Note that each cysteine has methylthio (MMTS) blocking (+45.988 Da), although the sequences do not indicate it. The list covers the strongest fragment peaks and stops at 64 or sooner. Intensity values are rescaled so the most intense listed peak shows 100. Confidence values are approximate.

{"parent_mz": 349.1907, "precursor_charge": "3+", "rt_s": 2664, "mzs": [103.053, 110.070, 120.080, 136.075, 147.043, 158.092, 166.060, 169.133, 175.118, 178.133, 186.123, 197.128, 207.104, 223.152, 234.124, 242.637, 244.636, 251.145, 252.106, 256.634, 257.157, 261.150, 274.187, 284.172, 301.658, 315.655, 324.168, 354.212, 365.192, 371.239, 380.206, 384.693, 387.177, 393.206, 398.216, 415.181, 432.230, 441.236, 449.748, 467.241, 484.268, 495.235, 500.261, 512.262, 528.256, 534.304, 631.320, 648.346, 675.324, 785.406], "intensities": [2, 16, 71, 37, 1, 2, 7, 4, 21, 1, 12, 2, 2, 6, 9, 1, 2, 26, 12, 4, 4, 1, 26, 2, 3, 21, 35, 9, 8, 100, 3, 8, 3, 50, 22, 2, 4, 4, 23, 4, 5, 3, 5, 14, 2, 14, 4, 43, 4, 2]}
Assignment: FLHNYPVR
Est. probability: 0.99
Next best: none
Precursor mass error: -0.2 ppm; Share of listed intensity explained: 78%; Cleavages seen: 7 of 7; Neutral mass: 1044.550 Da; Residues whose order the peaks leave open: none
Annotated peaks:
y1	175.118
y2	274.187
y3	371.239
y3(2+)	186.123
y4	534.304
y5	648.346
y6	785.406
y6(2+)	393.206
y7(2+)	449.748
b3	398.216
b4	512.262
b4(2+)	256.634
b5	675.324
y1-17	158.092
y2-17	257.157
y3-17	354.212
y5-17	631.320
y6-17(2+)	384.693
y7-17(2+)	441.236
b3-18	380.206
b4-17	495.235
a4	484.268
internal-PV-28	169.133
internal-PV	197.128
internal-LHN	365.192
internal-LHNY	528.256
immonium H	110.070
immonium F	120.080
immonium Y	136.075

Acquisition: Sample species: Paramecium triaurelia. Recorded for this sample: strain: 51; material: whole cells; time: about 1.5 h before onset of autogamy; extract: anti-FLAG immunoprecipitation. Proteins were cut into peptides with trypsin. Source instrument: LTQ Orbitrap Elite.